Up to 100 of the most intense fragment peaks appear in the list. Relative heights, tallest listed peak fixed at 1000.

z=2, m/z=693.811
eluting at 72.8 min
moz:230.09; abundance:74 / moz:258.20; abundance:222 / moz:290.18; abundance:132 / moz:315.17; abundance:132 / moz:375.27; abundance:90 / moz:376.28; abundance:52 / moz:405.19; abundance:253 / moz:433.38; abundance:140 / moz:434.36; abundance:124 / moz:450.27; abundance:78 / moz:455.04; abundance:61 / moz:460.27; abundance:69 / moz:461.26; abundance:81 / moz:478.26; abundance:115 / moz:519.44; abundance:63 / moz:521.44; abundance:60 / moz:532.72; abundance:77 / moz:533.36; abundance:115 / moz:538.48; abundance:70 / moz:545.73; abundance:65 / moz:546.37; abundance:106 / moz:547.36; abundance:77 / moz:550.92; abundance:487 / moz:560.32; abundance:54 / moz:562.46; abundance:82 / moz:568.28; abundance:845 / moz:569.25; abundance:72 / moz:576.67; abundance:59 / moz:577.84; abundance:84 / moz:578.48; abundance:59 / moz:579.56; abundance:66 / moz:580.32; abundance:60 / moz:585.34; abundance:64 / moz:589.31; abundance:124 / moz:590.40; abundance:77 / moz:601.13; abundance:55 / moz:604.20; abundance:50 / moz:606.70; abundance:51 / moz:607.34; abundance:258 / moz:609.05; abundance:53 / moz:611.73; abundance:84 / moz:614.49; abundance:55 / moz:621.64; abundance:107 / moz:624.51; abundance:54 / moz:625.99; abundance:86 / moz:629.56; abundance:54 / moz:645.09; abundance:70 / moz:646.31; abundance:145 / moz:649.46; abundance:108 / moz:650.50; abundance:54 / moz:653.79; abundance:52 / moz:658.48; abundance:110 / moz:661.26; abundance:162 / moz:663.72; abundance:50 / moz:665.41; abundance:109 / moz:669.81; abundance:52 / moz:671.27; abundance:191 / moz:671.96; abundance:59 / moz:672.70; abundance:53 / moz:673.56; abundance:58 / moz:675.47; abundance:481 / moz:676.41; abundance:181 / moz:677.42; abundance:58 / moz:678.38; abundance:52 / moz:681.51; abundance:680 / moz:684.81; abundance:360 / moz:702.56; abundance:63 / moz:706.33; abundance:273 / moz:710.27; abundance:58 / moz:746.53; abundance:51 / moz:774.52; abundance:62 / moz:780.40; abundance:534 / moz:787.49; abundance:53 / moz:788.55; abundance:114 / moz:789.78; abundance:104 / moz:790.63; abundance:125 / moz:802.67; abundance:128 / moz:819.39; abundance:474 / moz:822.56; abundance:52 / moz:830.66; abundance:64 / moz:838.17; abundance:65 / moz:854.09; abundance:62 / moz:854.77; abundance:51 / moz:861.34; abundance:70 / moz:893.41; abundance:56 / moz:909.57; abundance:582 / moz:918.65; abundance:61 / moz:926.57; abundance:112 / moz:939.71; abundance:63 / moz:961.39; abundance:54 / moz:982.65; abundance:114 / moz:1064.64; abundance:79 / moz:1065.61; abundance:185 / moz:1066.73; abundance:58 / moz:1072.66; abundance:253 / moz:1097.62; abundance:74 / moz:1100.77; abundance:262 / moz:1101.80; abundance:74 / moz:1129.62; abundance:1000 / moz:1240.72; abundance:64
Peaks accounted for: [(290.18, "y2"), (405.19, "y3"), (568.28, "y4"), (681.51, "y5"), (780.40, "y6"), (909.57, "y7"), (1072.66, "y8"), (1129.62, "y9"), (258.20, "b2"), (315.17, "b3"), (478.26, "b4"), (607.34, "b5"), (706.33, "b6"), (819.39, "b7"), (1097.62, "b9"), (460.27, "b4-H2O"), (589.31, "b5-H2O"), (230.09, "a2"), (450.27, "a4"), (684.81, "prec-H2O++"), (569.25, "y4 iso1")]
Call: (cam)-AEGYEVLYDDR
Estimated confidence: 45%
Next best: AE(cam)GYEVLYDDR [20%]; anything else [35%]

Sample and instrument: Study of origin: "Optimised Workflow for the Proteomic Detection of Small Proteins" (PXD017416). Species sampled: Bacillus subtilis subsp. subtilis str. 168. The digest was prepared with trypsin. MS/MS fragmentation: CID. Fragment masses are of low resolution, good to about 0.5 m/z.